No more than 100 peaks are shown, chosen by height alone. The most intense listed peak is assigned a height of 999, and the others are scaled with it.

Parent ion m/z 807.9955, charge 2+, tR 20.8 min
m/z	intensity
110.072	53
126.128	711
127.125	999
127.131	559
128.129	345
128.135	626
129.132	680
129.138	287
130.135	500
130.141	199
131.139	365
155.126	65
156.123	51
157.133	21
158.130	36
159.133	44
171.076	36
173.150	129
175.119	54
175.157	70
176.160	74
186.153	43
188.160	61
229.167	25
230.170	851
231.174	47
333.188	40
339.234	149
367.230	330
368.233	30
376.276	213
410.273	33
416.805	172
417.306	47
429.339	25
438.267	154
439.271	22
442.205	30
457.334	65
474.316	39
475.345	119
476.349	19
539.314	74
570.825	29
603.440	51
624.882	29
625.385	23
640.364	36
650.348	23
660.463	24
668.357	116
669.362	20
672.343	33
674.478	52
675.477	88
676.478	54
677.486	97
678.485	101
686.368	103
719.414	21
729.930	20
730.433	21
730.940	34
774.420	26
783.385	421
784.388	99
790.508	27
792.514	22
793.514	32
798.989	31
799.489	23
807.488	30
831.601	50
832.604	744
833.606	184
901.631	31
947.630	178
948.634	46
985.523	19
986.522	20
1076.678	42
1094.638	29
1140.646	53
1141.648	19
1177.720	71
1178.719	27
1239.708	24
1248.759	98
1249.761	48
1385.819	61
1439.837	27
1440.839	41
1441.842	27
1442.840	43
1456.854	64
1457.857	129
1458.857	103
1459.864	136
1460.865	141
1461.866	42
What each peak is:
376.28	y1 +K(+229.16)
475.35	y2 +V
832.60	y3 +K(+229.16)
1248.76	y6 +C(+57.02)QQ
624.88	y6++
367.23	b1 +(+229.16)-H
783.39	b4 +C(+57.02)QQ
1140.65	b5 +K(+229.16)
570.83	b5++
1239.71	b6 +V
457.33	y2-H2O
339.23	a1
798.99	parent-H2O++
774.42	int(C(+57.02)QQK(+229.16))
110.07	immonium H
230.17	cleaved tag
126.13	tag reporter
127.13	tag reporter
127.13	tag reporter
128.13	tag reporter
128.14	tag reporter
129.13	tag reporter
129.14	tag reporter
130.14	tag reporter
130.14	tag reporter
131.14	tag reporter
231.17	cleaved tag iso1
368.23	b1 iso1
476.35	y2 iso1
625.39	y6++ iso1
784.39	b4 iso1
799.49	parent-H2O++ iso1
833.61	y3 iso1
1141.65	b5 iso1
1249.76	y6 iso1
Best match: (+229.16)-HC(+57.02)QQK(+229.16)VK(+229.16), likely

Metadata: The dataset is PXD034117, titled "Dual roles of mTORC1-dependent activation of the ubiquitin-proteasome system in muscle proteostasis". Taxon: Mus musculus. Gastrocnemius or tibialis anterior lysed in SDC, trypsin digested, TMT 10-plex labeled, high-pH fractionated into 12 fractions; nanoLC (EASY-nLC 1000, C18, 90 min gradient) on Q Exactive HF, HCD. Experimental condition: material: skeletal muscle. The proteins underwent trypsin digestion. Spectra were acquired on Q Exactive HF.